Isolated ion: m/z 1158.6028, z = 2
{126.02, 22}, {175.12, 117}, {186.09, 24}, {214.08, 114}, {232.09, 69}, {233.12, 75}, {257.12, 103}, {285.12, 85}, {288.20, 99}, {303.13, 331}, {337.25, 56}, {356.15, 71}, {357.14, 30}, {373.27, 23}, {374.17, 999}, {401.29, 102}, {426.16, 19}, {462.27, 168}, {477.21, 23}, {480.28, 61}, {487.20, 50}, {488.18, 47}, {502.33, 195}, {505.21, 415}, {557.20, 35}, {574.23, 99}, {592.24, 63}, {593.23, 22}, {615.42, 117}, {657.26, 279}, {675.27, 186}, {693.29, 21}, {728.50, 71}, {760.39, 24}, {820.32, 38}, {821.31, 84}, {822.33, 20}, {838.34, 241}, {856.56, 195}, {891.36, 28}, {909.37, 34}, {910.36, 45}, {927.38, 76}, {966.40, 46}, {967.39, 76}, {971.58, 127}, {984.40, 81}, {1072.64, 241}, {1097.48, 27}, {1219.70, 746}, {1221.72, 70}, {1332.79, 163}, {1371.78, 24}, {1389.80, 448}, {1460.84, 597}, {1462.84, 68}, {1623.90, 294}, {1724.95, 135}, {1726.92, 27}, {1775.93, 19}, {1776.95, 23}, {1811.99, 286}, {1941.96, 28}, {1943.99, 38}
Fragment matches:
175.12: y1
288.20: y2
401.29: y3
502.33: y4
615.42: y5
728.50: y6
856.56: y7
971.58: y8
1072.64: y9
1219.70: y10
1332.79: y11
1389.80: y12
1460.84: y13
1623.90: y14
1724.95: y15
1811.99: y16
232.09: b2
303.13: b3
374.17: b4
505.21: b5
592.24: b6
693.29: b7
927.38: b9
984.40: b10
1097.48: b11
214.08: b2-H2O
285.12: b3-H2O
356.15: b4-H2O
487.20: b5-H2O
574.23: b6-H2O
675.27: b7-H2O
838.34: b8-H2O
909.37: b9-H2O
966.40: b10-H2O
477.21: a5
Candidate sequences:
#1 [+57.0215]-SSAAMSTYAGIFTDQLLTLLR: 45%
Measured neutral mass: 2315.191 Da

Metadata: Species sampled: Mus musculus. Proteolysis was carried out with trypsin. Acquisition instrument: Q Exactive.